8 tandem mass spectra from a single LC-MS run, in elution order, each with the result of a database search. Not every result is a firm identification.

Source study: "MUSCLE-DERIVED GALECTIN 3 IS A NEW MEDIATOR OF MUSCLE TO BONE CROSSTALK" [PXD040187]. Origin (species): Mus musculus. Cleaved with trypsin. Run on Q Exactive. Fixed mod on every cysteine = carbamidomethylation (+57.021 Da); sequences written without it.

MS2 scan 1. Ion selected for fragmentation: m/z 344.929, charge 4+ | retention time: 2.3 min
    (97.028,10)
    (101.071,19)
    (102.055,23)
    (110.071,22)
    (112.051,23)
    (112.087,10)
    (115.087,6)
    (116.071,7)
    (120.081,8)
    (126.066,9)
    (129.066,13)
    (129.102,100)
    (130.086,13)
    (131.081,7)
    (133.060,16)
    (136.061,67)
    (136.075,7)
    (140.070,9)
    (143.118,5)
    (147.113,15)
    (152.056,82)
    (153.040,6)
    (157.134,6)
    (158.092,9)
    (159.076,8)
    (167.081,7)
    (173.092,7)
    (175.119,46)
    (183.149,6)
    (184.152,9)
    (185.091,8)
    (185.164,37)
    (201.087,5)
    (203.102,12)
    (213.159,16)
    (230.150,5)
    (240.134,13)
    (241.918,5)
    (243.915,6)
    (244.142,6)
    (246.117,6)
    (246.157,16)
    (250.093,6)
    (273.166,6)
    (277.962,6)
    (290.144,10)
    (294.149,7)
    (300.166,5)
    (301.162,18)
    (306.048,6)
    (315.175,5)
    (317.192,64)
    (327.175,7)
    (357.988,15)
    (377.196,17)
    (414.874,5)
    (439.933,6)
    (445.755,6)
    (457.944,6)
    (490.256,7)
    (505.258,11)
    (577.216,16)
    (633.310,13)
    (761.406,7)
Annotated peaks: 175.119 -> y(1) +R; 246.157 -> y(2) +A; 377.196 -> y(3) +M; 505.258 -> y(4) +Q; 633.310 -> y(5) +Q; 761.406 -> y(6) +K; 158.092 -> y(1)-NH3; 203.102 -> a(2); 101.071 -> immonium Q; 102.055 -> immonium E; 112.087 -> immonium R-NH3
Best candidate: TEGAEKKQQMAR [90%]
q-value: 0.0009; Neutral mass: 1375.687 Da

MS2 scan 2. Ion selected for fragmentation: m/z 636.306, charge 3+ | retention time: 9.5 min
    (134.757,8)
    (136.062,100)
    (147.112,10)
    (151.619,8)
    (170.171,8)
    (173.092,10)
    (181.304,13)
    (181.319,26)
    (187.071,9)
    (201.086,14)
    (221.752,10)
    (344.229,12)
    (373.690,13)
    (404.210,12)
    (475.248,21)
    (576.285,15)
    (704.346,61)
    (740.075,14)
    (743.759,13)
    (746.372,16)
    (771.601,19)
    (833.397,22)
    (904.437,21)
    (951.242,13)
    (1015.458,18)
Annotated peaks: 147.112 -> y(1) +K; 404.210 -> y(4) +EGA; 475.248 -> y(5) +A; 704.346 -> y(8) +GAT; 833.397 -> y(9) +E; 904.437 -> y(10) +A; 344.229 -> b(3) +SKK; 746.372 -> b(7); 373.690 -> b(7)^2; 1015.458 -> y(11)-H2O; 173.092 -> int AT; 187.071 -> int GE; 201.086 -> int AE
Best candidate: SKKESGEGAEAEGATAEGAK [90%]
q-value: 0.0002; Neutral mass: 1905.896 Da

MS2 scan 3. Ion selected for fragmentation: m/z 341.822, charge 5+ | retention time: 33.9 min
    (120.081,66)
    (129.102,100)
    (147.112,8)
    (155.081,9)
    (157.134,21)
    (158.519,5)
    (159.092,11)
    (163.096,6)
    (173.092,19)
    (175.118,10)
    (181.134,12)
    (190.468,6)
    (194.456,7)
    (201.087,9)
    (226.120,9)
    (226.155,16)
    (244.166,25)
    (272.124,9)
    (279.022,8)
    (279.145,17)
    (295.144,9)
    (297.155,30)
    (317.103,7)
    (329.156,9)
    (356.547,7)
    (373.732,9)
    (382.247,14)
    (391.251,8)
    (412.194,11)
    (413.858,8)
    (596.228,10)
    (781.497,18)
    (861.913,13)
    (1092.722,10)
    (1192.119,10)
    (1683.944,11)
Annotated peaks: 147.112 -> y(1) +K; 244.166 -> y(2) +P; 781.497 -> y(7); 391.251 -> y(7)^2; 201.087 -> b(2) +AE; 272.124 -> b(3) +A; 129.102 -> y(1)-H2O; 226.155 -> y(2)-H2O; 173.092 -> a(2)
Best candidate: AEAIKALVKPQAIKPK [90%]
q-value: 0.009; Neutral mass: 1704.074 Da

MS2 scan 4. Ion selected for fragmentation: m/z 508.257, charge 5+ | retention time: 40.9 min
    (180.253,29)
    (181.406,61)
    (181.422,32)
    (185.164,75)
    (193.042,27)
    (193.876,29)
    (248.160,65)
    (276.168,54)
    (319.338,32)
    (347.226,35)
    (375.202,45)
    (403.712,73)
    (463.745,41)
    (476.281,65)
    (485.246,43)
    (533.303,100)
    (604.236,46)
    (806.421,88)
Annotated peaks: 248.160 -> y(2) +TK; 347.226 -> y(3) +V; 533.303 -> y(5) +AD; 485.246 -> y(9)^2; 185.164 -> a(2)
Best candidate: VISSFKNKEDQYEHLDAADVTK [60%] or anything else [40%]
Neutral mass: 2536.249 Da

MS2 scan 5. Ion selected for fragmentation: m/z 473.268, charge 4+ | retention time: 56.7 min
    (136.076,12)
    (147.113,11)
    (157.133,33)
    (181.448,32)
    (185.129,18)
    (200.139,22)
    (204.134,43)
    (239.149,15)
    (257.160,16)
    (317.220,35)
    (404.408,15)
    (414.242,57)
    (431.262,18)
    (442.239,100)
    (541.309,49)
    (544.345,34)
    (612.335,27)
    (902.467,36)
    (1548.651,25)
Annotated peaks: 147.113 -> y(1) +K; 204.134 -> y(2) +G; 317.220 -> y(3) +L; 431.262 -> y(4) +N; 544.345 -> y(5) +L; 442.239 -> b(4); 541.309 -> b(5) +V; 414.242 -> y(4)-NH3; 239.149 -> b(2)-NH3; 200.139 -> int AK
Best candidate: VRGEVASDAKSFVLNLGK [90%]
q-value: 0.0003; Neutral mass: 1889.043 Da

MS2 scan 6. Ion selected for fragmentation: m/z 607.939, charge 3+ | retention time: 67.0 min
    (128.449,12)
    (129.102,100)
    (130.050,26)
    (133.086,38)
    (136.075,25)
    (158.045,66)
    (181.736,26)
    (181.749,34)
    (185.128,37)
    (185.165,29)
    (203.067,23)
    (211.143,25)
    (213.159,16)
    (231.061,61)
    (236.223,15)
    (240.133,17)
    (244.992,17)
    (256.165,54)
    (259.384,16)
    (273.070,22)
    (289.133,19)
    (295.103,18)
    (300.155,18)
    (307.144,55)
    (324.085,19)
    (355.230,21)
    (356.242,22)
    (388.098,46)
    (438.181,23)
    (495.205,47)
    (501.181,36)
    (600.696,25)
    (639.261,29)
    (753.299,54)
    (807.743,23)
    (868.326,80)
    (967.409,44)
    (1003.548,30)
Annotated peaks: 307.144 -> y(2) +CK; 438.181 -> y(3) +M; 495.205 -> y(4) +G; 639.261 -> y(6) +GS; 753.299 -> y(7) +N; 868.326 -> y(8) +D; 967.409 -> y(9) +V; 158.045 -> b(1) +[+42.0106]-D; 273.070 -> b(2) +D; 388.098 -> b(3) +D; 501.181 -> b(4) +I; 129.102 -> y(1)-H2O; 289.133 -> y(2)-H2O; 130.050 -> a(1); 185.128 -> int IA; 185.165 -> int LV-CO; 203.067 -> int DD-CO; 213.159 -> int LV; 231.061 -> int DD; 256.165 -> int IAA; 300.155 -> int DIA
Best candidate: [+42.0106]-DDDIAALVVDNGSGMCK [99%]
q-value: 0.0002; Neutral mass: 1820.795 Da

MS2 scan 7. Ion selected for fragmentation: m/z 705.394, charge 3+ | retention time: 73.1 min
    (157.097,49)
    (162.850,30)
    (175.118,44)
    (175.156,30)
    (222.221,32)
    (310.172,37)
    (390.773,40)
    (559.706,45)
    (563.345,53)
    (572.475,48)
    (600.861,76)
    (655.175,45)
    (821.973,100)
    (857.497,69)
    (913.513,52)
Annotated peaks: 175.118 -> y(1) +R; 600.861 -> y(10)^2; 821.973 -> y(14)^2; 857.497 -> y(15)^2 +A; 157.097 -> b(2) +GV; 913.513 -> y(16)-NH3^2
Best candidate: GVDEATIIDILTKRTNAQR [90%]
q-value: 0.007; Neutral mass: 2113.160 Da

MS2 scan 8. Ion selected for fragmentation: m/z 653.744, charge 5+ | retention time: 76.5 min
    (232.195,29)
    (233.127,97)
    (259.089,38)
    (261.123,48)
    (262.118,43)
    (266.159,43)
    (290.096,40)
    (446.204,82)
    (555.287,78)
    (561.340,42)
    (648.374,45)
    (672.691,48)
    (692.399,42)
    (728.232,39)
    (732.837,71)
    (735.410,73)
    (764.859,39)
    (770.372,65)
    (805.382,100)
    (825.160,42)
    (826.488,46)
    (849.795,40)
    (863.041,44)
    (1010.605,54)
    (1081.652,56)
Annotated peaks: 561.340 -> y(5); 826.488 -> y(7) +HK; 1010.605 -> y(9) +AL; 1081.652 -> y(10) +A; 648.374 -> y(12)^2 +DV; 735.410 -> y(14)^2 +SS; 805.382 -> b(9); 290.096 -> int SSD; 446.204 -> int PSFN
Best candidate: SYKGGPGSAVSPYPSFNVSSDVAALHKAIMVK [60%] or anything else [40%]
Neutral mass: 3263.684 Da